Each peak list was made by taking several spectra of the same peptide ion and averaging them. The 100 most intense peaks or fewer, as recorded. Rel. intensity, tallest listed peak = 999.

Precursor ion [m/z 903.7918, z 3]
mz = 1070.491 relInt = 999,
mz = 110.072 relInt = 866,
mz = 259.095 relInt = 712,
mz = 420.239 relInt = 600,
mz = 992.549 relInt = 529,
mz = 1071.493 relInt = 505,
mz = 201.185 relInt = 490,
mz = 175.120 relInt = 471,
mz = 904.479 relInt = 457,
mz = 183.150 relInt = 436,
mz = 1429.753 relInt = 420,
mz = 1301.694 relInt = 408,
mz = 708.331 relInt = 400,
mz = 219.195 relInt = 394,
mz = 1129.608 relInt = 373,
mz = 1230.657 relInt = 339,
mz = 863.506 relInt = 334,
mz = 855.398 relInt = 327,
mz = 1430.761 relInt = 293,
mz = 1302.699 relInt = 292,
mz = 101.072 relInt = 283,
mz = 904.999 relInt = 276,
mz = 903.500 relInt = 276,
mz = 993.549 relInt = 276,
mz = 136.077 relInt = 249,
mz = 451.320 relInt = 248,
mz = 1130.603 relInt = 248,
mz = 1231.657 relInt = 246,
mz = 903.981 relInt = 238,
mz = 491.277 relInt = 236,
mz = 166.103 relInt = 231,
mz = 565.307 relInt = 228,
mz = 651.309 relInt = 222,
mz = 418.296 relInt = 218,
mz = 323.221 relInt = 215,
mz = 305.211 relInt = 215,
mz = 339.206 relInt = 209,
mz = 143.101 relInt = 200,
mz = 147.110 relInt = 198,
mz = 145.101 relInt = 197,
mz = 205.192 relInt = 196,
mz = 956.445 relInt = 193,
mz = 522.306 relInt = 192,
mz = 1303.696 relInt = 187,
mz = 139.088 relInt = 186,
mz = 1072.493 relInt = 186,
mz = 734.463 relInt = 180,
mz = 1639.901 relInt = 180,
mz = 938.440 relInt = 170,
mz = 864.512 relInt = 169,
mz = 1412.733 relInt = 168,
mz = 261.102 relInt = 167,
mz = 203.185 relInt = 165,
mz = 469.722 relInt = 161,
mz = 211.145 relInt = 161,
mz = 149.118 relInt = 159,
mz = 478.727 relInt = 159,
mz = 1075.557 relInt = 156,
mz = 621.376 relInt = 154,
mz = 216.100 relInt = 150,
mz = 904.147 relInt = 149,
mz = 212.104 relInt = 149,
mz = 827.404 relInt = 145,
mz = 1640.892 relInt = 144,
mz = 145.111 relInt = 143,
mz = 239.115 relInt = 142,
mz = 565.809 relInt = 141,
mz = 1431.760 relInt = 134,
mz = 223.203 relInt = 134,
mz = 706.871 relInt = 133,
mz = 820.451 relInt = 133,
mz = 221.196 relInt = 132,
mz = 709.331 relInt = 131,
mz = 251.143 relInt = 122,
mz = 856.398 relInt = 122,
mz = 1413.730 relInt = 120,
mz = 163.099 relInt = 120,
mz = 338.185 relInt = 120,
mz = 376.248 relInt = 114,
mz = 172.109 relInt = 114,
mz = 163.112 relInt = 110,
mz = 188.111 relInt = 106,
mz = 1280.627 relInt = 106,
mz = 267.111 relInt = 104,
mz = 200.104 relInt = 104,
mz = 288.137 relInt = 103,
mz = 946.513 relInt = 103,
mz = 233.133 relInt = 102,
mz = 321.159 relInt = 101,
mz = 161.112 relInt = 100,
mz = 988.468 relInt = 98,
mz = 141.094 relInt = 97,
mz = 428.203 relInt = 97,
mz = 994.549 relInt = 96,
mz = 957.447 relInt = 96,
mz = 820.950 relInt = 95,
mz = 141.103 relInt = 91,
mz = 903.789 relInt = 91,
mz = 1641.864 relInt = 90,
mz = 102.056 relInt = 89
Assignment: [iTRAQ8plex]-DAC[Carbamidomethyl]GFTNPIQATHEEIVAIYR
How sure: very high
Close rivals: none close
Modifications: an iTRAQ 8-plex tag on the N-terminus and carbamidomethylation on C3
Calculated mass: 2708.3535 Da
Source protein: Probable alcohol dehydrogenase (yiaY, P37686)
Order taken from the database: P8-I9, A18-I19
Annotation: 101.07 is Q immonium | 102.06 is E immonium | 110.07 is H immonium | 136.08 is Y immonium | 172.11 is int(QA-CO) | 175.12 is y1 | 183.15 is int(PI-CO) | 200.10 is int(QA) | 211.15 is int(PI) | 212.10 is int(NP) | 216.10 is int(TN) | 239.12 is int(TH) | 259.10 is int(EE) | 267.11 is int(HE) | 305.21 is tag ion | 321.16 is y2-NH3 | 338.19 is y2 | 339.21 is int(PIQ) | 420.24 is b1 | 491.28 is b2 | 522.31 is y4 | 565.31 is y9 2+ | 565.81 is y9 2+ isotope | 621.38 is y5 | 651.31 is b3 | 706.87 is y12-NH3 2+ | 708.33 is b4 | 709.33 is b4 isotope | 734.46 is y6 | 820.45 is y14 2+ | 820.95 is y14 2+ isotope | 827.40 is a5 | 855.40 is b5 | 856.40 is b5 isotope | 863.51 is y7 | 864.51 is y7 isotope | 903.79 is precursor 3+ | 938.44 is b6-H2O | 956.45 is b6 | 957.45 is b6 isotope | 988.47 is b15 2+ | 992.55 is y8 | 993.55 is y8 isotope | 994.55 is y8 2nd isotope | 1070.49 is b7 | 1071.49 is b7 isotope | 1072.49 is b7 2nd isotope | 1129.61 is y9 | 1130.60 is y9 isotope | 1230.66 is y10 | 1231.66 is y10 isotope | 1280.63 is b9 | 1301.69 is y11 | 1302.70 is y11 isotope | 1303.70 is y11 2nd isotope | 1412.73 is y12-NH3 | 1413.73 is y12-NH3 isotope | 1429.75 is y12 | 1430.76 is y12 isotope | 1431.76 is y12 2nd isotope | 1639.90 is y14 | 1640.89 is y14 isotope

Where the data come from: This sample is of Escherichia coli origin. Fragmentation was done with HCD.